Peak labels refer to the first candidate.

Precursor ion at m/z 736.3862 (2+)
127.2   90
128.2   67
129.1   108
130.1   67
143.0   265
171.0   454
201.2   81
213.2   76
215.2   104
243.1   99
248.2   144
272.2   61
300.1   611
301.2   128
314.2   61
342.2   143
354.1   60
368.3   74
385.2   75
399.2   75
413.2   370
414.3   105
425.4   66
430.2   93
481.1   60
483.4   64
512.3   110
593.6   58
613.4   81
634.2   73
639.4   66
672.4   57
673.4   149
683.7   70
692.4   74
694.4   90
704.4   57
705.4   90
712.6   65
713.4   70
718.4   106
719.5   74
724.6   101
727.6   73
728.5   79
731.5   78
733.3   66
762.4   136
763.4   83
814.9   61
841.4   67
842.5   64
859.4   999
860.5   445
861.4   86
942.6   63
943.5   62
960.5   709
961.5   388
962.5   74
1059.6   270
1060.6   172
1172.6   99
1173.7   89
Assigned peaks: 129.1 is y1-H2O, 143.0 is a2, 171.0 is b2, 272.2 is a3, 300.1 is b3, 385.2 is a4, 413.2 is b4, 414.3 is b4 13C, 430.2 is y8^2, 512.3 is b5, 613.4 is b6, 634.2 is y5, 705.4 is y6, 727.6 is parent-H2O^2, 762.4 is y7, 763.4 is y7 13C, 841.4 is y8-H2O, 859.4 is y8, 860.5 is y8 13C, 942.6 is y9-H2O, 960.5 is y9, 961.5 is y9 13C, 1059.6 is y10, 1060.6 is y10 13C, 1172.6 is y11, 1173.7 is y11 13C
Suggested sequence: AVELVTPGAQETEK
Match probability: 0.98
PTMs: none | Precursor mass error: +0.9 ppm | Protein match: Periaxin (Prx, O55103) | Taxon: Mus musculus

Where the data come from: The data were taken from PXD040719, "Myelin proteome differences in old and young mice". The material is from Mus musculus. Sample details: strain: C57BL/6J; material: sciatic nerve myelin fraction (pooled nerves); extract: myelin isolated by sucrose gradient ultracentrifugation. The protease used was trypsin. Acquisition: HCD on Orbitrap Fusion Lumos. Low-resolution MS/MS; allow 0.5 m/z on fragment masses.